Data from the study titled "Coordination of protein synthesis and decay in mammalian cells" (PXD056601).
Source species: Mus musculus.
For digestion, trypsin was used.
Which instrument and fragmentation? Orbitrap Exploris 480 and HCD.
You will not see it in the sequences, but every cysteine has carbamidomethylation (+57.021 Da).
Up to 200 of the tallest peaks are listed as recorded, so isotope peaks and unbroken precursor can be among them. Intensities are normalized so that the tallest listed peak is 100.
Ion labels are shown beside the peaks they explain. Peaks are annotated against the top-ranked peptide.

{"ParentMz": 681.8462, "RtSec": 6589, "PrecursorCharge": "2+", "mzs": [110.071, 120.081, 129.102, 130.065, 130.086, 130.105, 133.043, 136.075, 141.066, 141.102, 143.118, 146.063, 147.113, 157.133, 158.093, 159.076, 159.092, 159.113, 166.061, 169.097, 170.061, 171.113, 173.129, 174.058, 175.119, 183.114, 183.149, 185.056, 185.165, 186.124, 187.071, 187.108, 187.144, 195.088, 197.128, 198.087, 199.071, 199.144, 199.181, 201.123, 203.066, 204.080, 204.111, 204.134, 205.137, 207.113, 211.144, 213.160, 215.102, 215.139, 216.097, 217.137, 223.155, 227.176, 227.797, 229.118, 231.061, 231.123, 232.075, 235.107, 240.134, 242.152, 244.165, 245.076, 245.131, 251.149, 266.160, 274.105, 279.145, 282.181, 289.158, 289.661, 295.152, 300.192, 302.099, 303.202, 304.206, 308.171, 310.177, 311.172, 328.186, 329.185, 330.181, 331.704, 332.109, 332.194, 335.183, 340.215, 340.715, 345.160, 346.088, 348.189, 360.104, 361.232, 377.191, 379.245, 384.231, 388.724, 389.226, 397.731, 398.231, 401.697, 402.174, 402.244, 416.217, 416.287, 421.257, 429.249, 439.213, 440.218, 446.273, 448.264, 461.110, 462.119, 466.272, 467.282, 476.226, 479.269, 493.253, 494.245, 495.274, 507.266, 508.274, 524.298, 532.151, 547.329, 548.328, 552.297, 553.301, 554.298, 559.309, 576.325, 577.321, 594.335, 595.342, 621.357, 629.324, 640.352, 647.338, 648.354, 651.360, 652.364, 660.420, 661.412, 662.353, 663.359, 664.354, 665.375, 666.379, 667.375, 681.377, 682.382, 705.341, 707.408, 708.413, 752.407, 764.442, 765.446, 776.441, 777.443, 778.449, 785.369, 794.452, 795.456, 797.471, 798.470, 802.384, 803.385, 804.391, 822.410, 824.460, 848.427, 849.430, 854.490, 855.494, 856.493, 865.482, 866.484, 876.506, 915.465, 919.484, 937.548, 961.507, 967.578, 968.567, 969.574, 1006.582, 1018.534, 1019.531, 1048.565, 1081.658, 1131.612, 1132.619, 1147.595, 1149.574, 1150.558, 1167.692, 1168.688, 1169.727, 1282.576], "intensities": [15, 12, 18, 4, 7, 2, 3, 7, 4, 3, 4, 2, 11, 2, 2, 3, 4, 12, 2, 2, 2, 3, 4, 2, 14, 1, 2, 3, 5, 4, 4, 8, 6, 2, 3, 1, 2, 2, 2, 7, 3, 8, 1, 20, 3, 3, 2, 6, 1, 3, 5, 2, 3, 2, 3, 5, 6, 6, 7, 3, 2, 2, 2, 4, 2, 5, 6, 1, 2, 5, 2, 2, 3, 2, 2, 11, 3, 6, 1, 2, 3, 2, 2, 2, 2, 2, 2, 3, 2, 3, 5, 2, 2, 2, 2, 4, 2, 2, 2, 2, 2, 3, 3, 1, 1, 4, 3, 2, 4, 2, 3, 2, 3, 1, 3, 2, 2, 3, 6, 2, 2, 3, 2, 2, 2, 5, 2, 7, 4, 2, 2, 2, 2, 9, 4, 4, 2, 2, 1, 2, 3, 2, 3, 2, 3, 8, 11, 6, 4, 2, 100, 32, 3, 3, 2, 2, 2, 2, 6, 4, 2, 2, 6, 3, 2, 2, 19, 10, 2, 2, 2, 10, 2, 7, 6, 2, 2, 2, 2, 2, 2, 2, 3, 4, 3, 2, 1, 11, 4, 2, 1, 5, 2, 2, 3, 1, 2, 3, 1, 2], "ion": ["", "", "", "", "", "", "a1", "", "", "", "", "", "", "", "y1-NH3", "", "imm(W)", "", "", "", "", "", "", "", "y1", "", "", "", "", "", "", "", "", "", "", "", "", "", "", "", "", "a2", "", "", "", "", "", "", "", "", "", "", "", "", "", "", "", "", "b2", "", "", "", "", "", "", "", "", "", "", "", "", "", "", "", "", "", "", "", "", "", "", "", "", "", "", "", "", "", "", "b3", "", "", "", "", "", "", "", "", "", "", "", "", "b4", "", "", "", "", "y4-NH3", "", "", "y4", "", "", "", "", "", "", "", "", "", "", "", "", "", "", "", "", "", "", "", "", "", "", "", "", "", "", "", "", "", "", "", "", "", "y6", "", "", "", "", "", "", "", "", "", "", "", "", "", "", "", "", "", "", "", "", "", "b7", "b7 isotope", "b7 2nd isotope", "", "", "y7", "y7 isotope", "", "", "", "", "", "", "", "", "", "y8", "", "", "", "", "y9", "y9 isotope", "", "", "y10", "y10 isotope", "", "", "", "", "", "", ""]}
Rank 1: CAIGLWTDISAR
Certainty: 0.99
Not ruled out: none found
Modifications: only the fixed ones
Elemental formula: C59H95N17O18S
Calculated mass: 1361.6762 Da
Precursor mass error: +1.2 ppm
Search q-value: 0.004
From protein: DNA damage-binding protein 1 (Ddb1, Q3U1J4)
Residues: 556-567
Termini: one end was not made by the enzyme